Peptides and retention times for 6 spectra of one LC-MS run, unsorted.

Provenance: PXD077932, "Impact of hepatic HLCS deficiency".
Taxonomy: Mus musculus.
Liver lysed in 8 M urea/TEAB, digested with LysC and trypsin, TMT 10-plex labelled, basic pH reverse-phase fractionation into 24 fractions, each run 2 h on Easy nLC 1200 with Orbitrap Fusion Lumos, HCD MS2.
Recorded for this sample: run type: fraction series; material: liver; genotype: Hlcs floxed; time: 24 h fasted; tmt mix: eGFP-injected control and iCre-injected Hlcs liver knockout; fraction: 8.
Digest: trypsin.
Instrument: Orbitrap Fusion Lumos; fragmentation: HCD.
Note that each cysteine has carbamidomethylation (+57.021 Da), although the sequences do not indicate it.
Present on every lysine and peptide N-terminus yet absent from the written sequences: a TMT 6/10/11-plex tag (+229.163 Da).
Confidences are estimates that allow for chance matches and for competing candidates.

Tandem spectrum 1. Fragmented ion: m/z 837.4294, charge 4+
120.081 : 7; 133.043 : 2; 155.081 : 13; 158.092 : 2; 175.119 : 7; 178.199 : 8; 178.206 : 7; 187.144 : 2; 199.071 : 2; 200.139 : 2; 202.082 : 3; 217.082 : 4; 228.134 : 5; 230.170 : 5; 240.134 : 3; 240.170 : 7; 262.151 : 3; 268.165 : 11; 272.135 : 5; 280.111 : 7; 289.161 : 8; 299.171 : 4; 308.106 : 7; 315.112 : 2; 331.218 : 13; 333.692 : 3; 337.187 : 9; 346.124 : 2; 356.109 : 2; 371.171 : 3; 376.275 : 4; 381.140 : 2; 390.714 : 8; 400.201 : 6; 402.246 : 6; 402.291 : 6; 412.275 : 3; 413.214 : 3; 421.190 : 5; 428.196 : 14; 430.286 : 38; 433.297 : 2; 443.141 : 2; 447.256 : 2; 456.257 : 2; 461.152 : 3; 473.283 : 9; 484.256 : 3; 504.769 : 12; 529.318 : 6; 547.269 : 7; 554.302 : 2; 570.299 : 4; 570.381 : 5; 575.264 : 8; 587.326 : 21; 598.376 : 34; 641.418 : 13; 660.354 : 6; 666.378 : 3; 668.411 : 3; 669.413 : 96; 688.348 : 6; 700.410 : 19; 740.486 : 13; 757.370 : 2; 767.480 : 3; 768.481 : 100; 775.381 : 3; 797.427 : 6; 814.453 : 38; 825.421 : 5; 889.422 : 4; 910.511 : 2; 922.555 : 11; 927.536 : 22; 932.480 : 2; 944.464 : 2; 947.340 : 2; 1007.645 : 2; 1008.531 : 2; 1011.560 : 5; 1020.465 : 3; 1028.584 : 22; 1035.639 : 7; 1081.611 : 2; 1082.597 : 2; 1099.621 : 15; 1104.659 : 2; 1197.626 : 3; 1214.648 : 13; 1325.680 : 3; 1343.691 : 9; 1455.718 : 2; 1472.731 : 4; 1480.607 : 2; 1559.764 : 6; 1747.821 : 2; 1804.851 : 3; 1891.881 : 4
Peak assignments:
- y1 +R, 175.119
- y2 +N, 289.161
- y3 +I, 402.246
- y4 +A, 473.283
- y5 +N, 587.326
- y6 +L, 700.410
- y7 +N, 814.453
- y8 +L, 927.536
- y9 +T, 1028.584
- y10 +A, 1099.621
- y11 +D, 1214.648
- y12 +E, 1343.691
- y13 +E, 1472.731
- y14 +S, 1559.764
- y16 +GM, 1747.821
- y17 +G, 1804.851
- y18 +S, 1891.881
- b1 +T, 331.218
- b2 +V, 430.286
- b4 +PA, 598.376
- b5 +A, 669.413
- b6 +V, 768.481
- b8 +PG, 922.555
- b9 +I, 1035.639
- y1-NH3, 158.092
- y2-NH3, 272.135
- y4-NH3, 456.257
- y5-NH3, 570.299
- y7-NH3, 797.427
- y8-NH3, 910.511
- y9-NH3, 1011.560
- y10-H2O, 1081.611
- y10-NH3, 1082.597
- y11-NH3, 1197.626
- y12-H2O, 1325.680
- y13-NH3, 1455.718
- b2-H2O, 412.275
- a2, 402.291
- a4, 570.381
- a5, 641.418
- a6, 740.486
- a9, 1007.645
- int. PG, 155.081
- int. SE-H2O, 199.071
- int. LN-CO, 200.139
- int. SGG, 202.082
- int. SE, 217.082
- int. LN, 228.134
- int. PAA, 240.134
- int. VPA, 268.165
- int. CF-CO, 280.111
- int. LNA, 299.171
- int. CF, 308.106
- int. SEE, 346.124
- int. NLNA, 413.214
- int. ICF, 421.190
- int. PGIC, 428.196
- int. SEED, 461.152
- int. PGICF, 575.264
- int. PGICFL, 688.348
- imm. F, 120.081
- imm. C(cam), 133.043
- whole tag, 230.170
Matches:
  TVPAAVPGICFLSGGMSEEDATLNLNAINR (confidence 0.99)
Recorded at 74.6 min

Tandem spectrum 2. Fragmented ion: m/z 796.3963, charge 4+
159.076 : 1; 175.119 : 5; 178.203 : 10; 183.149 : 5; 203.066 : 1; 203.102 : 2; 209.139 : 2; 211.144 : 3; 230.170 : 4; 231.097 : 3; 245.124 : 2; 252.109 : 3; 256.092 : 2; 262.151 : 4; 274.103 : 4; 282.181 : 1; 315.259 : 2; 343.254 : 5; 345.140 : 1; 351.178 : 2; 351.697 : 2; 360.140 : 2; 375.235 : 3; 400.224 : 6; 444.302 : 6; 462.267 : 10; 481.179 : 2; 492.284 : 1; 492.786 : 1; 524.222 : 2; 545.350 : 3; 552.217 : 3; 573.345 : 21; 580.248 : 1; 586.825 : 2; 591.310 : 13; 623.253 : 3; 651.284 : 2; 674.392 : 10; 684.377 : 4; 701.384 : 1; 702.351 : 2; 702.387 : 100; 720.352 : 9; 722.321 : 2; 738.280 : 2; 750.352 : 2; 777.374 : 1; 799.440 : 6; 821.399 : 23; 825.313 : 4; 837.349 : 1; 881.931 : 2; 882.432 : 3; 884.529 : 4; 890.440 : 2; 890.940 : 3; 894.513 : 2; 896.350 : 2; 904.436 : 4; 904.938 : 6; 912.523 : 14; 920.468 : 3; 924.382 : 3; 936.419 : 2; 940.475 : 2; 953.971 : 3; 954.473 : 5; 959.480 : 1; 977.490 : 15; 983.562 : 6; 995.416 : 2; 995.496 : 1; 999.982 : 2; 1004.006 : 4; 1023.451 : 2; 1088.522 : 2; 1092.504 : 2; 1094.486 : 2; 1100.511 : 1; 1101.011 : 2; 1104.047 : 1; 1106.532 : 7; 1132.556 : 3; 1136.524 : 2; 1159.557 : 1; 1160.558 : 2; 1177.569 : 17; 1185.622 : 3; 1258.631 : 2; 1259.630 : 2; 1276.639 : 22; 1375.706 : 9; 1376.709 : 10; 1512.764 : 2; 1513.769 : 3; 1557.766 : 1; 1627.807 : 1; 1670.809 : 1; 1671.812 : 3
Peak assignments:
- y1 +R, 175.119
- y2 +S, 262.151
- y3 +L, 375.235
- y4 +S, 462.267
- y5 +E, 591.310
- y6 +E, 720.352
- y7 +T, 821.399
- y8 +V, 920.468
- y9 +G, 977.490
- y10 +E, 1106.532
- y11 +A, 1177.569
- y12 +V, 1276.639
- y13 +V, 1375.706
- y14 +H, 1512.764
- y21²⁺, 1100.511
- b1 +L, 343.254
- b2 +T, 444.302
- b3 +E, 573.345
- b4 +E, 702.387
- b5 +P, 799.440
- b6 +L, 912.523
- b7 +A, 983.562
- b9 +SD, 1185.622
- b14, 1670.809
- b15²⁺ +H, 904.436
- b16²⁺ +V, 953.971
- y2-NH3, 245.124
- y9-H2O, 959.480
- y10-H2O, 1088.522
- y11-H2O, 1159.557
- y12-H2O, 1258.631
- b4-H2O, 684.377
- b6-H2O, 894.513
- a1, 315.259
- a3, 545.350
- a4, 674.392
- a6, 884.529
- int. AS, 159.076
- int. PL-CO, 183.149
- int. SD, 203.066
- int. TE-CO, 203.102
- int. PL, 211.144
- int. TE, 231.097
- int. NH, 252.109
- int. ASD-H2O, 256.092
- int. ASD, 274.103
- int. PLA, 282.181
- int. ASDA, 345.140
- int. NHV, 351.178
- int. TEE, 360.140
- int. NDNH, 481.179
- whole tag, 230.170
- b15²⁺ isotope, 904.938
- b16²⁺ isotope, 954.473
- y21²⁺ isotope, 1101.011
- y11-H2O isotope, 1160.558
- y12-H2O isotope, 1259.630
- y13 isotope, 1376.709
- y14 isotope, 1513.769
- b14 isotope, 1671.812
Matches:
  LTEEPLASDAANDNHVVAEGVTEESLSR (confidence 0.99)
Recorded at 58.2 min

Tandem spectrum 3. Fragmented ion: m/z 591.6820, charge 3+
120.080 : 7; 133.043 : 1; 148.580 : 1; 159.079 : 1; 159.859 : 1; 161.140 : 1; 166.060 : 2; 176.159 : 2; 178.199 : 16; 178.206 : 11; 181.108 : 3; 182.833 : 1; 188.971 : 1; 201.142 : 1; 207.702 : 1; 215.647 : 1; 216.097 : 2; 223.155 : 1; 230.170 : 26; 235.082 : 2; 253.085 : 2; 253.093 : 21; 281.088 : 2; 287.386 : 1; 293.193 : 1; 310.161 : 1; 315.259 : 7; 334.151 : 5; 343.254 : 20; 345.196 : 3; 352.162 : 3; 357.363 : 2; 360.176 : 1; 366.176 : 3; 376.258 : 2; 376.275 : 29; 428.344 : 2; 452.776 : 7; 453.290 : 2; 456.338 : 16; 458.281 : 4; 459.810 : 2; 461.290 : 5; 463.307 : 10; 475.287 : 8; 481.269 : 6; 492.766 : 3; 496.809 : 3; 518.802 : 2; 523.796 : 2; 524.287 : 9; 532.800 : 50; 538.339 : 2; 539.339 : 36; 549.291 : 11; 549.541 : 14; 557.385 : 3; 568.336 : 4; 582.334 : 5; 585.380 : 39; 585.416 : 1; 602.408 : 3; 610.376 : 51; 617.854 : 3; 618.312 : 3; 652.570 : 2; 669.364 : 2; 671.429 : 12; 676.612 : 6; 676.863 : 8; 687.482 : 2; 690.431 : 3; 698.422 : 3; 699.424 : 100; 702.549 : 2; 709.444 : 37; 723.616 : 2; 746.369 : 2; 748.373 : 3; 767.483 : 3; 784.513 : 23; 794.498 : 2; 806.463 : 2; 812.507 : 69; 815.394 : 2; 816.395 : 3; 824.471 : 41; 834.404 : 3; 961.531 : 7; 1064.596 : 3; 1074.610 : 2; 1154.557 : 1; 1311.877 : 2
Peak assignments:
- y1 +K, 376.275
- y2 +Y, 539.339
- y3 +A, 610.376
- y4 +V, 709.444
- y5 +D, 824.471
- y6 +H, 961.531
- y6²⁺, 481.269
- y7 +L, 1074.610
- b1 +I, 343.254
- b2 +I, 456.338
- b3 +E, 585.380
- b4 +N, 699.424
- b5 +L, 812.507
- b6²⁺ +H, 475.287
- b7 +D, 1064.596
- b7²⁺, 532.800
- b8²⁺ +V, 582.334
- b9²⁺ +A, 617.854
- y5-H2O, 806.463
- b5-H2O, 794.498
- b7-H2O²⁺, 523.796
- b7-NH3²⁺, 524.287
- a1, 315.259
- a2, 428.344
- a3, 557.385
- a4, 671.429
- a5, 784.513
- int. HD, 253.093
- int. HDV, 352.162
- int. LHD, 366.176
- whole tag, 230.170
Matches:
  IIENLHDVAYK (confidence 0.99)
Recorded at 58.7 min

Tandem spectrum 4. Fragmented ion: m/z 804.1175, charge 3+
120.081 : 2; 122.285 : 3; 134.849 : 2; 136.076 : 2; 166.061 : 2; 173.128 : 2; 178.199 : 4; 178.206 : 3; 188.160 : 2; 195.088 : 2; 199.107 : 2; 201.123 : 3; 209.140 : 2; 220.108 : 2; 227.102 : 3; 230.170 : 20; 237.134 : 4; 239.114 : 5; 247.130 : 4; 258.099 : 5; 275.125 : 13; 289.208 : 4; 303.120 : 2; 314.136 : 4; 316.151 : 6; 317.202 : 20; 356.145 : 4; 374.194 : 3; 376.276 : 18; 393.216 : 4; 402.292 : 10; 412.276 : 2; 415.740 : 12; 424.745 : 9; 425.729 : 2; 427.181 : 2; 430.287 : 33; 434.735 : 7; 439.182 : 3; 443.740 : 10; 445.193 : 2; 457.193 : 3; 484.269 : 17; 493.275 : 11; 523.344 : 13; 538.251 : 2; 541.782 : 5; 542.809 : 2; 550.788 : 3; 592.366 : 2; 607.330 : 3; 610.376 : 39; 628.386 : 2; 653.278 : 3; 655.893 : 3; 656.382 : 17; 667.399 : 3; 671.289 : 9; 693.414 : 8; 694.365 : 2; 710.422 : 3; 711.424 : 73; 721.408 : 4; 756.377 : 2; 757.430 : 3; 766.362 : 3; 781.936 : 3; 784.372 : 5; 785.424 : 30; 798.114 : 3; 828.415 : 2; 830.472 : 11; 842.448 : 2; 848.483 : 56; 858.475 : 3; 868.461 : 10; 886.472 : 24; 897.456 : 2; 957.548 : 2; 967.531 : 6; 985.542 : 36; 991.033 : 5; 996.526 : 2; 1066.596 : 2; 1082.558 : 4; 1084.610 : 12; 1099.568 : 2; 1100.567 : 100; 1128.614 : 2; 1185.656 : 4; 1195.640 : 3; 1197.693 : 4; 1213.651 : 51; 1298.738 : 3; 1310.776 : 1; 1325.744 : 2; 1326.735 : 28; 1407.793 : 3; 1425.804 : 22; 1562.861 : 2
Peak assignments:
- y1 +K, 376.276
- y2 +F, 523.344
- y3 +S, 610.376
- y4 +T, 711.424
- y5 +H, 848.483
- y5²⁺, 424.745
- y6²⁺ +H, 493.275
- y7 +V, 1084.610
- y7²⁺, 542.809
- y8 +I, 1197.693
- y9 +L, 1310.776
- y9²⁺, 655.893
- y15²⁺, 991.033
- b1 +S, 317.202
- b2 +L, 430.287
- b4 +PE, 656.382
- b5 +E, 785.424
- b6 +T, 886.472
- b7 +V, 985.542
- b8 +D, 1100.567
- b9 +L, 1213.651
- b10 +I, 1326.735
- b11 +V, 1425.804
- b12 +H, 1562.861
- b12²⁺, 781.936
- y3-H2O, 592.366
- y4-H2O, 693.414
- y5-H2O, 830.472
- y5-H2O²⁺, 415.740
- y6-H2O²⁺, 484.269
- y7-H2O, 1066.596
- b2-H2O, 412.276
- b6-H2O, 868.461
- b7-H2O, 967.531
- b8-H2O, 1082.558
- b9-H2O, 1195.640
- b11-H2O, 1407.793
- a1, 289.208
- a2, 402.292
- a4, 628.386
- a5, 757.430
- a6, 858.475
- a7, 957.548
- a9, 1185.656
- a10, 1298.738
- parent-H2O³⁺, 798.114
- int. TV-CO, 173.128
- int. PE-CO, 199.107
- int. TV, 201.123
- int. VH-CO, 209.140
- int. PE, 227.102
- int. VH, 237.134
- int. HT, 239.114
- int. HH-CO, 247.130
- int. HH, 275.125
- int. TVD, 316.151
- int. PEE, 356.145
- int. VHH, 374.194
- int. ETVD, 445.193
- int. PEET, 457.193
- int. PEETVD, 671.289
- imm. F, 120.081
- whole tag, 230.170
Matches:
  SLPEETVDLIVHHTSFK (confidence 0.99)
Recorded at 67.6 min

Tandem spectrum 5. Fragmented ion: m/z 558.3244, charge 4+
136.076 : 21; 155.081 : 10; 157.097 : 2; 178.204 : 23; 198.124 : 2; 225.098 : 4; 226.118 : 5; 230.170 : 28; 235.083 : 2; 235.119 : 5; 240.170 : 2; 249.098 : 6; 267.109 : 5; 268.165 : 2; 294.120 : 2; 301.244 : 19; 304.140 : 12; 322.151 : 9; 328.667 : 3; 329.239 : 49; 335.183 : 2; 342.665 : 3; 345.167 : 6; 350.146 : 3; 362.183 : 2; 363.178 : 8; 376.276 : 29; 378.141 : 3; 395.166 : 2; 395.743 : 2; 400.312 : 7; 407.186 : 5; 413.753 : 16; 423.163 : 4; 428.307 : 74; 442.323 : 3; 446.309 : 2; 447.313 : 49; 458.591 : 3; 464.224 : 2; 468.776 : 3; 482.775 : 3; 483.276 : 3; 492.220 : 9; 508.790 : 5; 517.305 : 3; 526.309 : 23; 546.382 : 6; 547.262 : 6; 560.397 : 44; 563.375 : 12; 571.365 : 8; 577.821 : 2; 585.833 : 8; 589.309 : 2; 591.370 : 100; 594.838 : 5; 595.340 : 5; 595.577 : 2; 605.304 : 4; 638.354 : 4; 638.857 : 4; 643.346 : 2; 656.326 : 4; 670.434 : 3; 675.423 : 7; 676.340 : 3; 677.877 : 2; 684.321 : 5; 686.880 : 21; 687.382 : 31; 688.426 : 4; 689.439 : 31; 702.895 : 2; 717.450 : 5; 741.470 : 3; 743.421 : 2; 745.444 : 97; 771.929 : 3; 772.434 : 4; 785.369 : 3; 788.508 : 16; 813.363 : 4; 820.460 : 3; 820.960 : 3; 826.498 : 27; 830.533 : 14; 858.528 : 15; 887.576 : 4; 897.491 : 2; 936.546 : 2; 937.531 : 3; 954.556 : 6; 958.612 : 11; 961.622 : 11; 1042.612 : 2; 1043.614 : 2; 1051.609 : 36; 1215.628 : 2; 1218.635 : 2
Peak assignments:
- y1 +K, 376.276
- y2 +A, 447.313
- y3 +L, 560.397
- y4 +E, 689.439
- y5 +H, 826.498
- y5²⁺, 413.753
- y6 +Q, 954.556
- y7 +P, 1051.609
- y7²⁺, 526.309
- y8²⁺ +H, 594.838
- y9²⁺ +S, 638.354
- y10²⁺ +P, 686.880
- y11²⁺ +L, 743.421
- y12²⁺ +G, 771.929
- y13²⁺ +P, 820.460
- b1 +V, 329.239
- b2 +V, 428.307
- b3 +Y, 591.370
- b4 +P, 688.426
- b5 +G, 745.444
- b6 +L, 858.528
- b8 +PS, 1042.612
- b11²⁺ +HPQ, 702.895
- y6-H2O, 936.546
- y6-NH3, 937.531
- y6-H2O²⁺, 468.776
- y7-H2O²⁺, 517.305
- y8-H2O²⁺, 585.833
- y10-H2O²⁺, 677.877
- a1, 301.244
- a2, 400.312
- a3, 563.375
- a5, 717.450
- a6, 830.533
- int. PG, 155.081
- int. PQ-CO, 198.124
- int. SH, 225.098
- int. PQ, 226.118
- int. HP, 235.119
- int. HE-H2O, 249.098
- int. HE, 267.109
- int. PGL, 268.165
- int. PSH-H2O, 304.140
- int. PSH, 322.151
- int. HPQ, 363.178
- int. QHE, 395.166
- int. PQHE, 492.220
- int. PSHPQ, 547.262
- int. PGLPSH, 589.309
- int. PQHEL, 605.304
- int. PQHELA, 676.340
- int. PSHPQH, 684.321
- imm. Y, 136.076
- whole tag, 230.170
- y8²⁺ isotope, 595.340
- y9²⁺ isotope, 638.857
- y10²⁺ isotope, 687.382
- y12²⁺ isotope, 772.434
- y13²⁺ isotope, 820.960
- b8 isotope, 1043.614
Matches:
  VVYPGLPSHPQHELAK (confidence 0.99)
Recorded at 50.3 min

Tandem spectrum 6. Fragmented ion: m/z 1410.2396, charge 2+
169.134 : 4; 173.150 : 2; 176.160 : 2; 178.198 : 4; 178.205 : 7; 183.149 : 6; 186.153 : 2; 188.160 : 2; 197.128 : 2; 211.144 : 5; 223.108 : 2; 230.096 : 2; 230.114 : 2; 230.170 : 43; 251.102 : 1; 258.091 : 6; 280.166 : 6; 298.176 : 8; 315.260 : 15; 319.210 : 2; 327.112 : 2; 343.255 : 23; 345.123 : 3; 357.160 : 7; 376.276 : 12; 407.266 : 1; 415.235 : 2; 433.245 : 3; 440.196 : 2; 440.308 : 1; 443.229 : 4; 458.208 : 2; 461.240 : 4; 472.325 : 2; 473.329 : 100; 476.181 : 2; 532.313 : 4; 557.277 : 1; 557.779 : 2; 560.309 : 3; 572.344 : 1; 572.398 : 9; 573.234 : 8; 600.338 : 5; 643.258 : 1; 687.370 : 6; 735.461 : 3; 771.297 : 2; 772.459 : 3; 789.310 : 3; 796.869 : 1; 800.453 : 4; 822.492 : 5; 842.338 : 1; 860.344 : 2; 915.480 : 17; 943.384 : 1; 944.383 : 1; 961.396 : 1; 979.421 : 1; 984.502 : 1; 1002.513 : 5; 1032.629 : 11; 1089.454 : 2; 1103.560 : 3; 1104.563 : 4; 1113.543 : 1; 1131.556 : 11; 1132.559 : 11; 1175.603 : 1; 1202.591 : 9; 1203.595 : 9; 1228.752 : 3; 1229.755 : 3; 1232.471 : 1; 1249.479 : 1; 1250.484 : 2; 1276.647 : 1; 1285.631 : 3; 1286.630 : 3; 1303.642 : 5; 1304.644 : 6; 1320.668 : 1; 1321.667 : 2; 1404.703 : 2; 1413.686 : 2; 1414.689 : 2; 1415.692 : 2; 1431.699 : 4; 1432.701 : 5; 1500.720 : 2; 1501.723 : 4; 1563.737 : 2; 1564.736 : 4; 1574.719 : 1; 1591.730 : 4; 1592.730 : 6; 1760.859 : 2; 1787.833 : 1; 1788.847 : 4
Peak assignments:
- y1 +K, 376.276
- y2 +P, 473.329
- y3 +V, 572.398
- y4 +Y, 735.461
- y5 +S, 822.492
- y7 +PL, 1032.629
- y9 +PV, 1228.752
- b1 +L, 343.255
- b2 +P, 440.308
- b3 +C, 600.338
- b4 +S, 687.370
- b5 +L, 800.453
- b6 +D, 915.480
- b7 +S, 1002.513
- b8 +E, 1131.556
- b9 +A, 1202.591
- b10 +T, 1303.642
- b11 +Q, 1431.699
- b12 +C, 1591.730
- b7-H2O, 984.502
- b8-H2O, 1113.543
- b10-H2O, 1285.631
- b11-H2O, 1413.686
- a1, 315.260
- a3, 572.344
- a5, 772.459
- a8, 1103.560
- a12, 1563.737
- int. PV-CO, 169.134
- int. PL-CO, 183.149
- int. PV, 197.128
- int. PL, 211.144
- int. SY-CO, 223.108
- int. PC-CO, 230.096
- int. TQ, 230.114
- int. SY, 251.102
- int. PC, 258.091
- int. PLS-H2O, 280.166
- int. PLS, 298.176
- int. PCS-H2O, 327.112
- int. PCS, 345.123
- int. CPV, 357.160
- int. PVPL, 407.266
- int. PCSL, 458.208
- int. PLSY, 461.240
- int. CSLD, 476.181
- int. PLSYV, 560.309
- int. PCSLD, 573.234
- whole tag, 230.170
- a8 isotope, 1104.563
- b8 isotope, 1132.559
- b9 isotope, 1203.595
- y9 isotope, 1229.755
- b10-H2O isotope, 1286.630
- b10 isotope, 1304.644
- b11-H2O isotope, 1414.689
- b11-H2O 2nd isotope, 1415.692
- b11 isotope, 1432.701
- b12 isotope, 1592.730
Matches:
  LPCSLDSEATQCPVPLSYVPK (confidence 0.99)
Recorded at 66.1 min